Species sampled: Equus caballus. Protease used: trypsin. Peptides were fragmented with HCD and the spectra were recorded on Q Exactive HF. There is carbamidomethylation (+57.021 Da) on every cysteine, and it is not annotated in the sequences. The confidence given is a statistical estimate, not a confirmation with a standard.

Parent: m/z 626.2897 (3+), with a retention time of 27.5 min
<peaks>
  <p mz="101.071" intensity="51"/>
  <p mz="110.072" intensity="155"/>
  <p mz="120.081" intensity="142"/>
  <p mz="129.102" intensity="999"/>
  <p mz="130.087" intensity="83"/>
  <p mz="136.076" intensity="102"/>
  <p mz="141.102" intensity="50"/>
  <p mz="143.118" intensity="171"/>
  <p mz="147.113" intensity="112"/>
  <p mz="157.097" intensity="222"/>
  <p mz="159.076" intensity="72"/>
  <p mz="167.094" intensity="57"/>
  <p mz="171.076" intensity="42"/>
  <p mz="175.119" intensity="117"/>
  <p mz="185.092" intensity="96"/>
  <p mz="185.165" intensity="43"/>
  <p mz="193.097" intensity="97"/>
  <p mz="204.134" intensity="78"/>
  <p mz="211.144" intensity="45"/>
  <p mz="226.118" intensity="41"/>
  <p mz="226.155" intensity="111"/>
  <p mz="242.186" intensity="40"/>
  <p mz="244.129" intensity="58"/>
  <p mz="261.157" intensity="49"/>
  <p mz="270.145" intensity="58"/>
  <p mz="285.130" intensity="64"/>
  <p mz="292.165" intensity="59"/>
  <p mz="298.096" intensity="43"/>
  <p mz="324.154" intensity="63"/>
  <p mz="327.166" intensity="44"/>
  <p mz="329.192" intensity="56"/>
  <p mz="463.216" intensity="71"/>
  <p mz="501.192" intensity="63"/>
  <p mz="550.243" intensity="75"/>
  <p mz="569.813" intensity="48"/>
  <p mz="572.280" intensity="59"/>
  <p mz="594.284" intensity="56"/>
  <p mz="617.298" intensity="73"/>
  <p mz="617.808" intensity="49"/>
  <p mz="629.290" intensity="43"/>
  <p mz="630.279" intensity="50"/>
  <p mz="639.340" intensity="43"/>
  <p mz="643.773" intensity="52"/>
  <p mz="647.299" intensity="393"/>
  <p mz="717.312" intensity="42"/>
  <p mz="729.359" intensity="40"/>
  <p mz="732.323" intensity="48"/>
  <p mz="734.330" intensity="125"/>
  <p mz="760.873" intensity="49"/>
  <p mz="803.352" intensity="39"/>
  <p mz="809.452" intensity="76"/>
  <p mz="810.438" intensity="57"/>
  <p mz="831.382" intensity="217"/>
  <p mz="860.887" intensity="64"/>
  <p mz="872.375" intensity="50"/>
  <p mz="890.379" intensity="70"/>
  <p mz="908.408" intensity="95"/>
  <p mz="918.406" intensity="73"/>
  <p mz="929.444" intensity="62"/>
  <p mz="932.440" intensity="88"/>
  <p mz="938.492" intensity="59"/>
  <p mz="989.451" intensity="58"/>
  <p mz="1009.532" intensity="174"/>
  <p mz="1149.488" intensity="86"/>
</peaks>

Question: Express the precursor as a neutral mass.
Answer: Computed: 1875.847 Da. Method: (m/z − 1.00728) × 3.

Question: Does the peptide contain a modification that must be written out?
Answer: No, there is none to report.

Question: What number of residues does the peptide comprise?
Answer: Length: 18 residues.

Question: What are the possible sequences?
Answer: GVSTVFHCASPSPSSNDK (99%)

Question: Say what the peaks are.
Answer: {"a2": 129.10, "y6": 647.30, "b2": 157.10, "y8": 831.38, "imm. H": 110.07, "imm. F": 120.08, "y7": 734.33, "y1": 147.11, "int(SP)": 185.09, "y11": 1149.49, "y1-17": 130.09, "y5": 550.24, "y9": 918.41, "int(AS)": 159.08, "y4": 463.22, "y16^2": 860.89, "y6^2": 324.15, "int(PSSND)": 501.19, "y10": 989.45, "b3": 244.13, "y12^2": 643.77, "y6-17": 630.28, "b4-18": 327.17, "int(HC)": 298.10, "y6-18": 629.29, "y13^2": 717.31, "b3-18": 226.12}

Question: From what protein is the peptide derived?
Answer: Sterol-4-alpha-carboxylate 3-dehydrogenase, decarboxylating (NSDHL, F6V9H5), residues 97 to 114; number of other genes with the same peptide: 1.

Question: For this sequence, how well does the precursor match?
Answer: From the calculated m/z, 626.2880, an error of +2.7 ppm follows.

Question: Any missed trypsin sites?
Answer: Zero.

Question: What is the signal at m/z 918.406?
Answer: What appears at m/z 918.406 is y9, namely the last 9 residues (SPSPSSNDK), charge 1+.